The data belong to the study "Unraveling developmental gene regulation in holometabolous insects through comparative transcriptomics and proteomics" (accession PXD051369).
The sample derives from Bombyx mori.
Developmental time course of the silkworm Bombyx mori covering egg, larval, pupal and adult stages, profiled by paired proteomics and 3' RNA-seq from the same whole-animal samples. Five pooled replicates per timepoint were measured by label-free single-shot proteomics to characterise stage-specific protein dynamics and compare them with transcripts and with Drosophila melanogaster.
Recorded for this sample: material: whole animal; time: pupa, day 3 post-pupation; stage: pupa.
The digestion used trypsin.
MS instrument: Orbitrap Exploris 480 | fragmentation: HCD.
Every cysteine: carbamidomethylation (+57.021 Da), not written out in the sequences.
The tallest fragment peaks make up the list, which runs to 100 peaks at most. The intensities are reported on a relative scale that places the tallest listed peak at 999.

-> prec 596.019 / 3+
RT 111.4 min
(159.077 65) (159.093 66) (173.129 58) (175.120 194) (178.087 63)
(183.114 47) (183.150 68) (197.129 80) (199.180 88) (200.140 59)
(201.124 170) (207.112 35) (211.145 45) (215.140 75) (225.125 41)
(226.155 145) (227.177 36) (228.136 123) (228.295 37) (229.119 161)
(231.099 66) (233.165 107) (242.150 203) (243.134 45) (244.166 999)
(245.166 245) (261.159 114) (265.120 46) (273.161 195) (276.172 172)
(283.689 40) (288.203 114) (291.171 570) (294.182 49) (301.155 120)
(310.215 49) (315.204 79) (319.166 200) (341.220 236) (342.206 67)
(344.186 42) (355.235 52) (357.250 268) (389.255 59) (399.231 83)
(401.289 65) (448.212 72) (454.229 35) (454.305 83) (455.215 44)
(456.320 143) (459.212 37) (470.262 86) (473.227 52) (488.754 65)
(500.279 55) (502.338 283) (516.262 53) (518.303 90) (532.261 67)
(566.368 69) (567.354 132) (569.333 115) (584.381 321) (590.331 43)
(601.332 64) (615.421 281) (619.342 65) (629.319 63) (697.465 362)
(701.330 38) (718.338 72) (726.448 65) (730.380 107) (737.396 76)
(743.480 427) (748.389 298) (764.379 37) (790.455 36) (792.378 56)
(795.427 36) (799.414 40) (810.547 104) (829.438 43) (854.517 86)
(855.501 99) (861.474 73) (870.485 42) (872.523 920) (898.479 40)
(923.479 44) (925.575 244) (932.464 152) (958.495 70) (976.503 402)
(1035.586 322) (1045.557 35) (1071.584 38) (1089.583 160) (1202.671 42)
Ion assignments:
| m/z | ion |
|---|---|
| 244.166 | y2 +PK |
| 357.250 | y3 +L |
| 456.320 | y4 +V |
| 584.381 | y5 +Q |
| 697.465 | y6 +L |
| 810.547 | y7 +L |
| 925.575 | y8 +D |
| 276.172 | b2 +FK |
| 389.255 | b3 +I |
| 518.303 | b4 +E |
| 619.342 | b5 +T |
| 748.389 | b6 +E |
| 861.474 | b7 +I |
| 976.503 | b8 +D |
| 488.754 | b8(2+) |
| 1089.583 | b9 +L |
| 1202.671 | b10 +L |
| 226.155 | y2-H2O |
| 567.354 | y5-NH3 |
| 601.332 | b5-H2O |
| 730.380 | b6-H2O |
| 958.495 | b8-H2O |
| 1071.584 | b9-H2O |
| 310.215 | internal-VLP |
| 341.220 | internal-LQV |
| 342.206 | internal-IDL |
| 355.235 | internal-LLQ |
| 454.305 | internal-LLQV |
| 459.212 | internal-TEID |
| 470.262 | internal-DLLQ |
| 473.227 | internal-IETE |
Best match: FKIETEIDLLQVLPK (99%)
Molecular formula: C84H140N18O24 | Bonds covered: 12 of 14 | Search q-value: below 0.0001 | Source protein: Serpin domain-containing protein (692573, A0A8R2R4K6) | Location: 291-305 | Species: Bombyx mori